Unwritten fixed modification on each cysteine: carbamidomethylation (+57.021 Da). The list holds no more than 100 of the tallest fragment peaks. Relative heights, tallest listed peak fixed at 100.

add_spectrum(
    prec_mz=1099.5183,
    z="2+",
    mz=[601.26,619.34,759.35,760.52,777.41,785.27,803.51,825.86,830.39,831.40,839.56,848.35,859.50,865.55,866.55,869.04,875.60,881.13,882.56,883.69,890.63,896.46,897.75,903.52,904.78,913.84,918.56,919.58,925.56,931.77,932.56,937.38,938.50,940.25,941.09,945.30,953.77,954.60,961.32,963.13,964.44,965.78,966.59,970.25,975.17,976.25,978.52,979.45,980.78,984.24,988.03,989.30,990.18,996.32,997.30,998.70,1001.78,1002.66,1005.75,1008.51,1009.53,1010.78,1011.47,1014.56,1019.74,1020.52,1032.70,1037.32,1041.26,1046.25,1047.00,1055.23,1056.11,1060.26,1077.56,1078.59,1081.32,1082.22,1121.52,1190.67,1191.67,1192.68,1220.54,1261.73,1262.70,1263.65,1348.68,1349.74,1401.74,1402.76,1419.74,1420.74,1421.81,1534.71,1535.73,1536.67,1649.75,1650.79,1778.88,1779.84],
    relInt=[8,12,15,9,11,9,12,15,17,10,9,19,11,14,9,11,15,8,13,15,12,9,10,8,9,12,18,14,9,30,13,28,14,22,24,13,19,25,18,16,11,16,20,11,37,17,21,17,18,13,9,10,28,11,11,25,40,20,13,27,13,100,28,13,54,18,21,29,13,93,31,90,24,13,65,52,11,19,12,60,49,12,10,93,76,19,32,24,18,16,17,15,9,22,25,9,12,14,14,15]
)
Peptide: LGAMHPEELVLASADDETSAAA (confidence 99%)
Mods: none
Elemental formula: C92H148N24O36S
Calculated mass: 2197.0209 Da
Matched intensity: 42%
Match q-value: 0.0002
Protein: Thiamine thiazole synthase, chloroplastic (THI1, A0A8T2V1E9)
Organism: Ceratopteris richardii
Order taken from the database: L1-G2, A3-E8, T18-A20
Annotated peaks:
  1261.73 b(12)
  1055.23 b(21)^2
  1262.70 b(12) M+1
  1077.56 b(10)
  1190.67 b(11)
  1019.74 b(20)^2
  1078.59 b(10) M+1
  1191.67 b(11) M+1
  1348.68 b(13)
  937.38 y(10)
  1008.51 y(11)
  1535.73 b(15) M+1
  1349.74 b(13) M+1
  1534.71 b(15)
  978.52 b(9)
  1401.74 b(14)-H2O
  1419.74 b(14)
  1402.76 b(14)-H2O M+1
  1779.84 b(17) M+1
  1420.74 b(14) M+1
  938.50 y(10) M+1
  1778.88 b(17)
  865.55 b(8)
  1650.79 b(16) M+1
  1009.53 y(11) M+1
  1014.56 y(20)^2
  1649.75 b(16)
  1121.52 y(12)
  1220.54 y(13)
  866.55 b(8) M+1

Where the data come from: The analysed material came from Ceratopteris richardii. Sample conditions: run type: fraction series; material: frond extract; extract: native extract, size exclusion chromatography. Protein cleavage by trypsin. Instrument = Orbitrap Fusion. MS2 resolution: low (0.5 m/z tolerance).